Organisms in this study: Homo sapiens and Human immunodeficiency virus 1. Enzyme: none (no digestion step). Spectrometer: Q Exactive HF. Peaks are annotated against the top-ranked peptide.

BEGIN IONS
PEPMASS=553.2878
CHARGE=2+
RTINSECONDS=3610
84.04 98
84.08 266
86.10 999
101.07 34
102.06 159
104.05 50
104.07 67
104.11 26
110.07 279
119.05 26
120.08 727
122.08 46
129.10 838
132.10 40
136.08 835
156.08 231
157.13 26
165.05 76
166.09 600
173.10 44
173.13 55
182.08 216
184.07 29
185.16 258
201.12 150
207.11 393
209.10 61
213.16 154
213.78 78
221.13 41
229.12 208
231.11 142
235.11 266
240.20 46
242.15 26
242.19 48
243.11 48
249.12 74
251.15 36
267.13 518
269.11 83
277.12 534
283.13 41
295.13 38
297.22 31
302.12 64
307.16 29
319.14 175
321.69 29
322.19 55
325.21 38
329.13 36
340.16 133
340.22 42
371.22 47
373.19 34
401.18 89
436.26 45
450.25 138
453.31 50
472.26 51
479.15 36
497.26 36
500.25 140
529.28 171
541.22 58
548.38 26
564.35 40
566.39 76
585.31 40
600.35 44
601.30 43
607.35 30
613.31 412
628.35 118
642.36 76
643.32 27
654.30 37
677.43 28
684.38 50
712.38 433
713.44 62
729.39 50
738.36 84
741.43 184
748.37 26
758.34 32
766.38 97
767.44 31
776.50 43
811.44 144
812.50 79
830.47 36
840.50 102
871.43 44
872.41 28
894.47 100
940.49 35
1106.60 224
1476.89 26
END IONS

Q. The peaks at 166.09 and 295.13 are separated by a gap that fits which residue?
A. A difference of 129.04 is observed; it matches glutamate (E), residue mass 129.04.

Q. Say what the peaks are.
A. E-H2O immonium 84.04 | L/I immonium 86.10 | Q immonium 101.07 | E immonium 102.06 | H immonium 110.07 | F immonium 120.08 | Y immonium 136.08 | y1 166.09 | int. VE-CO 201.12 | b2 209.10 | int. VE 229.12 | int. IQ 242.15 | y2-H2O 277.12 | y2 295.13 | b5 2+ 307.16 | b3 322.19 | b4 450.25 | a5 585.31 | b5 613.31 | a6 684.38 | b6 712.38 | y6-H2O 766.38 | b7 811.44 | b8 940.49

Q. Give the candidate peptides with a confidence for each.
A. HAIQYVVEF 0.99

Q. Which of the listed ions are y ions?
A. y1 and y2.

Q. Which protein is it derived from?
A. Nuclear receptor ROR-beta (RORB, Q92753, Homo sapiens), residues 279 to 287.

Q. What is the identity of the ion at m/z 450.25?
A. m/z 450.25: b4, the first 4 residues (HAIQ), charge 1+.